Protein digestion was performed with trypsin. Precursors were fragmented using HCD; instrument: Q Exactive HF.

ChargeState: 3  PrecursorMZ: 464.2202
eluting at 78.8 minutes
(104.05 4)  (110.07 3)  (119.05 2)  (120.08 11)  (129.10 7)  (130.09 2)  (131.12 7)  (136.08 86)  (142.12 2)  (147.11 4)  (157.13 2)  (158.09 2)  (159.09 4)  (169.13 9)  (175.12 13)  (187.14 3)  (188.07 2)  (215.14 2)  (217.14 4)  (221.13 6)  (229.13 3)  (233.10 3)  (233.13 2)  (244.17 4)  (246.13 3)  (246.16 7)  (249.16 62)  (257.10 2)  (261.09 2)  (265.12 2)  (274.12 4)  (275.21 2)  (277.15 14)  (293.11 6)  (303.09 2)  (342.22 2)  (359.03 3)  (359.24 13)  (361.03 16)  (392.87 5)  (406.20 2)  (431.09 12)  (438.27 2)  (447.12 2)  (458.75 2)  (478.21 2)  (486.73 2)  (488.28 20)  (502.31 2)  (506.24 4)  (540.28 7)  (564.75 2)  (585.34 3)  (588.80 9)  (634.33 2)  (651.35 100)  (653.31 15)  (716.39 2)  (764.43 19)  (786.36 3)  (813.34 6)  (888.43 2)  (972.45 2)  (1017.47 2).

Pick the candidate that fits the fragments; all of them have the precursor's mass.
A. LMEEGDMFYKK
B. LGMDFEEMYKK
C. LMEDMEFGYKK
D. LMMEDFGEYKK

Choice A, LMEEGDMFYKK.

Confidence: 0.99
What each peak is:
- immonium M, 104.05
- immonium F, 120.08
- y1-H2O, 129.10
- y1-NH3, 130.09
- immonium Y, 136.08
- y1, 147.11
- a2, 217.14
- y2, 275.21
- y3, 438.27
- y9-H2O++, 564.75
- y4, 585.34
- y7, 888.43
- y8, 1017.47
Probable co-eluting peptide: YLYEIAR, charge 2, m/z 464.25; its peaks: y1 175.12, y2 246.16, b2 277.15, y3 359.24, y4 488.28, y5 651.35, y6 764.43